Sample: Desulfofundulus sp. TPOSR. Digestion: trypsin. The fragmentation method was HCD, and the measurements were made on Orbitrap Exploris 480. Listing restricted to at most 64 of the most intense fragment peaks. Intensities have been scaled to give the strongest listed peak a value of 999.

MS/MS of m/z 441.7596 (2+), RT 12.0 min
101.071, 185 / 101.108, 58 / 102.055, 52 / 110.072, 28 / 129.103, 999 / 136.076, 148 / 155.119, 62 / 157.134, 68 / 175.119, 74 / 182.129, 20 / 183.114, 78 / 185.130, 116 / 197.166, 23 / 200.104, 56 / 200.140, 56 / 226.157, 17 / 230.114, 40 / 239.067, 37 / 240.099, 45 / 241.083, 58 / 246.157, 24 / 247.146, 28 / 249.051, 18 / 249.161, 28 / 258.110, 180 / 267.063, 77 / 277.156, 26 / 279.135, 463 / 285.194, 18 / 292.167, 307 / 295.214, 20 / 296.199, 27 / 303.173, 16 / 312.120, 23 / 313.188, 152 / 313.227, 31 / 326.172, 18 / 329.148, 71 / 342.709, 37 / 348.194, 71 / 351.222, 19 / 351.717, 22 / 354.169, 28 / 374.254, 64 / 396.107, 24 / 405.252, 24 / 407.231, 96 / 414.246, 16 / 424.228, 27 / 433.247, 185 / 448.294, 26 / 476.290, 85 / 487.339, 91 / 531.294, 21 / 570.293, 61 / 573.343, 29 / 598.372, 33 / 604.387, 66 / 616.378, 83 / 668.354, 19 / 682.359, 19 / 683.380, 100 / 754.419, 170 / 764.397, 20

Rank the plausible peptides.
KAIYKPY [high]

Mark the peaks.
101.108  a1+
136.076  imm Y
182.129  b2-H2O+
183.114  b2-NH3+
200.140  b2+
279.135  y2+
295.214  b3-H2O+
296.199  b3-NH3+
313.227  b3+
342.709  b6-NH3++
348.194  int(AIY)
351.222  b6++
405.252  int(IYK)
407.231  y3+
433.247  parent-NH3++
448.294  a4+
476.290  b4+
570.293  y4+
604.387  b5+
683.380  y5+
754.419  y6+

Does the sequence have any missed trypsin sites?
Missed cleavages: 1; C-terminal to K1.